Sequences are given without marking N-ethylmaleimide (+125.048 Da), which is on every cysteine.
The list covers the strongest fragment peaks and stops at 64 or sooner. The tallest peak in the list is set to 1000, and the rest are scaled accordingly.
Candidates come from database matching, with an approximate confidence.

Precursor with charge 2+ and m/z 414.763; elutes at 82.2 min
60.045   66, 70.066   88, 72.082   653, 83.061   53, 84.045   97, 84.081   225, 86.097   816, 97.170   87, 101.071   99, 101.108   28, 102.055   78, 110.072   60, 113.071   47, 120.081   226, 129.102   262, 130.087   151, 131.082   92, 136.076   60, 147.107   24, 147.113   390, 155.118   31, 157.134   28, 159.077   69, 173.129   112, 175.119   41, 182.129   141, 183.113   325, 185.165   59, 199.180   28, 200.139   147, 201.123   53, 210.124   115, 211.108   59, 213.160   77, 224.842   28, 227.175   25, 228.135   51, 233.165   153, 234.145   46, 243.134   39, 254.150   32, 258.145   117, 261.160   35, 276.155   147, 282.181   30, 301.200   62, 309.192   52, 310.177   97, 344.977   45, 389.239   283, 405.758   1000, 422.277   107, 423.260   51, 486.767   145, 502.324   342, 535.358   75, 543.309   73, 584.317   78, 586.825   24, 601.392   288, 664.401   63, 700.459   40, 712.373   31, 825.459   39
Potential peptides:
1. QVVLLEK, 0.99
Modifications: none | Theoretical neutral mass: 827.5117 Da | Matched intensity: 72% | Bond coverage: 6 of 6 | Source protein: Insulin-degrading enzyme (Ide, P22817) | Protein positions: 611-617 | Organism: Drosophila melanogaster | Precursor neutral mass: 827.511 Da | Order taken from the database: none
Labelled peaks:
immonium V: 72.082
immonium E-18: 84.045
immonium K-17: 84.081
immonium L/I: 86.097
a1: 101.071
immonium K: 101.108
immonium E: 102.055
y1-18: 129.102
y1-17: 130.087
y1: 147.113
internal VL-28: 185.165
internal LL-28: 199.180
a2: 200.139
b2-18: 210.124
b2-17: 211.108
internal VL: 213.160
internal LL: 227.175
b2: 228.135
internal LE: 243.134
y2-18: 258.145
y2: 276.155
y5(2+): 301.200
b3-18: 309.192
b3-17: 310.177
y3: 389.239
parent-18(2+): 405.758
b4-18: 422.277
b4-17: 423.260
y4: 502.324
b5-18: 535.358
y5: 601.392
b6-18: 664.401
y6: 700.459

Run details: The origin of the sample is Drosophila melanogaster. Recorded for this sample: strain: S2R+; material: cells; genotype: control knockdown (lacZ dsRNA). Digestion: trypsin. Tandem mass spectra were obtained on Q Exactive Plus by means of HCD fragmentation.